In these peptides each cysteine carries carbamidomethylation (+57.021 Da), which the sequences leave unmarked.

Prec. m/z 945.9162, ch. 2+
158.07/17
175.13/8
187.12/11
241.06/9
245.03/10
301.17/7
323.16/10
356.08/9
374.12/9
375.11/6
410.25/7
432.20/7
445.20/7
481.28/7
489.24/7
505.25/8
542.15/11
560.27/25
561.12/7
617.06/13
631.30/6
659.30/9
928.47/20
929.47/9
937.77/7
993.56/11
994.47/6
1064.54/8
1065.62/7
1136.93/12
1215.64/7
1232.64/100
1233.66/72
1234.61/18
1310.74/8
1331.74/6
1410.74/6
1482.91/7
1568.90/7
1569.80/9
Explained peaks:
  158.07 y1-17
  175.13 y1
  187.12 b2
  445.20 b4
  505.25 y4
  542.15 b5-18
  560.27 b5
  561.12 b5 M+1
  617.06 y12(2+)
  631.30 a6
  659.30 b6
  993.56 y9
  1064.54 y10
  1065.62 y10 M+1
  1215.64 y12-17
  1232.64 y12
  1233.66 y12 M+1
  1331.74 y13
Candidate sequences:
* ADEEDVPAANSSAEGCLR [probable, 90%]
PTMs: only the fixed ones
Elemental formula: C74H119N23O33S
Monoisotopic mass: 1889.8061 Da
Precursor mass error: +6.2 ppm
Bond coverage: 8 of 17
Protein's organism: Trypanosoma brucei
Order not fixed by the main ion series: A1-D2, P7-A8, N10-E14, G15-L17

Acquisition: The sample material stems from Trypanosoma brucei. Sample conditions: strain: procyclic form 29-13; material: mitochondrial extract; extract: streptavidin pulldown of biotinylated proteins; genotype: RESC6-TurboID, RESC14 RNAi. The sample was digested using trypsin. The mass spectrometer used was Orbitrap Fusion Lumos, with HCD as the fragmentation method. Low-resolution MS/MS; allow 0.5 m/z on fragment masses.